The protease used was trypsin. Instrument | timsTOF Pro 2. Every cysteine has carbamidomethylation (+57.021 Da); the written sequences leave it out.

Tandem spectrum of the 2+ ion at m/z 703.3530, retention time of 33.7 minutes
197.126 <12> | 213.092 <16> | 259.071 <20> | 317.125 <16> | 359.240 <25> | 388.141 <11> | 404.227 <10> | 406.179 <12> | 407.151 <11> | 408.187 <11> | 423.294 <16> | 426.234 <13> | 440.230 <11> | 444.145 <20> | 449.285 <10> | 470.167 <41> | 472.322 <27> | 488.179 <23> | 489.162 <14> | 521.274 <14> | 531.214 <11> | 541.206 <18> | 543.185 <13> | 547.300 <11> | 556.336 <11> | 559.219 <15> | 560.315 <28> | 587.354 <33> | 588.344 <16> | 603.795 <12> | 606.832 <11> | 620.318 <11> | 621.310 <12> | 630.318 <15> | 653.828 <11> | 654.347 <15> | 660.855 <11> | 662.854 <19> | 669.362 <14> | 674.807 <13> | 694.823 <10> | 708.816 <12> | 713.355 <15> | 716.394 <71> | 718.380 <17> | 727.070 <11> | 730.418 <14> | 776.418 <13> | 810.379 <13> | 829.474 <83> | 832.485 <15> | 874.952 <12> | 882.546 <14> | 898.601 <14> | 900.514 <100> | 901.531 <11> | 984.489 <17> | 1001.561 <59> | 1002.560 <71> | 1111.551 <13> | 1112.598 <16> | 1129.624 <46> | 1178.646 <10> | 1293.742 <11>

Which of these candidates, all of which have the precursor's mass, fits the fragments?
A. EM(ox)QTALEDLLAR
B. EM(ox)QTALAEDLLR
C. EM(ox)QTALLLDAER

Option A. Compare the matched b and y ions: 8 for A, 5 for B and 5 for C.

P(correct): 99%
Matched peaks:
259.07	b2-H2O
359.24	y3
472.32	y4
488.18	b4-H2O
489.16	b4-NH3
559.22	b5-H2O
587.35	y5
630.32	y11-NH3 2+
716.39	y6
829.47	y7
900.51	y8
1001.56	y9
1002.56	y9 isotope
1112.60	y10-NH3
1129.62	y10